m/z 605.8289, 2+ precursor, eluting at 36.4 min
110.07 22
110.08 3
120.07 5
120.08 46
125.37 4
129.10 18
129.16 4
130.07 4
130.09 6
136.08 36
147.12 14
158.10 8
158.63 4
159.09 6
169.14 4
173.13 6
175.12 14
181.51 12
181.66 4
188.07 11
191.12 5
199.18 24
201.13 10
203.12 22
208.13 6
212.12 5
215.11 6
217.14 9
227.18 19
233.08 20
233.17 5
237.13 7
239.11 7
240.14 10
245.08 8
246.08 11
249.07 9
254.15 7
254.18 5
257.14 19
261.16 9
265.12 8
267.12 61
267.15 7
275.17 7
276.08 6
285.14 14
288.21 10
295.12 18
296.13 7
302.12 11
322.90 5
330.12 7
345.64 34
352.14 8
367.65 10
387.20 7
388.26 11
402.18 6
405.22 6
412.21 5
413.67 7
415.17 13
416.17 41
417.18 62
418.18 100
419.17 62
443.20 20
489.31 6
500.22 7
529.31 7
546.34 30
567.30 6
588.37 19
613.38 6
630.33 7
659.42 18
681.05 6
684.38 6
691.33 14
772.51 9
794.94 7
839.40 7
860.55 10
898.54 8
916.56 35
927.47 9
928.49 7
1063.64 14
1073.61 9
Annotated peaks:
ion	m/z
a2	267.12
imm. F	120.08
y9	916.56
y5	546.34
b2	295.12
y1-H2O	129.10
y6	659.42
y1	147.12
y10	1063.64
y3	388.26
y7	772.51
b3	352.14
y9-H2O	898.54
y2	275.17
y5-NH3	529.31
y1-NH3	130.09
y4	489.31
Sequences that fit: {"M(ox)FGSLLGTLQK": "99%"}
Mods: oxidation on M1; Formula: C54H91N13O16S; Precursor error: +0.4 ppm; Share of listed intensity explained: 25%; Bonds covered: 10 of 10; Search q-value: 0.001; From protein: Pinin, isoform B (Pnn, A8JQW3); Precursor neutral mass: 1209.643 Da; Residues the ladder does not order: none

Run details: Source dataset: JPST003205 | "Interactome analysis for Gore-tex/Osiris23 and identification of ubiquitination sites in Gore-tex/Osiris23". The sample was obtained from Drosophila melanogaster. Conditions of this sample: strain: Schneider 2 (S2) cells; material: cultured cells; medium: Sf-900II serum-free medium. Cleavage enzyme: trypsin.